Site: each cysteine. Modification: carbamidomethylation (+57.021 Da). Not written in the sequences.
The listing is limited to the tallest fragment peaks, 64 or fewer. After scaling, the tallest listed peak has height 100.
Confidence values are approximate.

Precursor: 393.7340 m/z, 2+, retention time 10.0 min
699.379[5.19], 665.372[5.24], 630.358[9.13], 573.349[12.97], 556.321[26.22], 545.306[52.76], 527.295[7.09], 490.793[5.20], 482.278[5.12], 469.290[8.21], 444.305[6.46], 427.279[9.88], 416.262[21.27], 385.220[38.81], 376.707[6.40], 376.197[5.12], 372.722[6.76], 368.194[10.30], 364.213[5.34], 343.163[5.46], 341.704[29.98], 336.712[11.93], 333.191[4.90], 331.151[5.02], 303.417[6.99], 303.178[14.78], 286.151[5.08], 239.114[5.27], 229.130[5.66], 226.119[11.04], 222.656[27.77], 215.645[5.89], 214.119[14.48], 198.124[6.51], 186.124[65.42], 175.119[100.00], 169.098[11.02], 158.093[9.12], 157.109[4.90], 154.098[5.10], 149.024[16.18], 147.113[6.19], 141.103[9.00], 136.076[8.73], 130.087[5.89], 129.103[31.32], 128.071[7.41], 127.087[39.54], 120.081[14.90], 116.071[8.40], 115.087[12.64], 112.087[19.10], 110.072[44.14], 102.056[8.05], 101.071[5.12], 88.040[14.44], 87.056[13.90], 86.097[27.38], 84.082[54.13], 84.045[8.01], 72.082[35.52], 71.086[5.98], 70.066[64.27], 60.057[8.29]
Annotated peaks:
ion	m/z
imm. E-H2O	84.045
imm. L/I	86.097
imm. E	102.056
imm. R-NH3	112.087
a2	115.087
y1-H2O	157.109
y1-NH3	158.093
y1	175.119
a3	186.124
b3	214.119
b4	343.163
precursor-NH3++	385.220
y3-NH3	427.279
y3	444.305
y4-NH3	556.321
y4	573.349
Leading candidate: AAAEIRR (likely, 70%)
Precursor neutral mass: 785.453 Da

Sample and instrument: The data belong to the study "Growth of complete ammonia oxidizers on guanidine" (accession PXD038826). Sample source (organism): Candidatus Nitrospira inopinata. Cleaved with trypsin. Spectra were acquired by HCD fragmentation; the instrument was Q Exactive HF.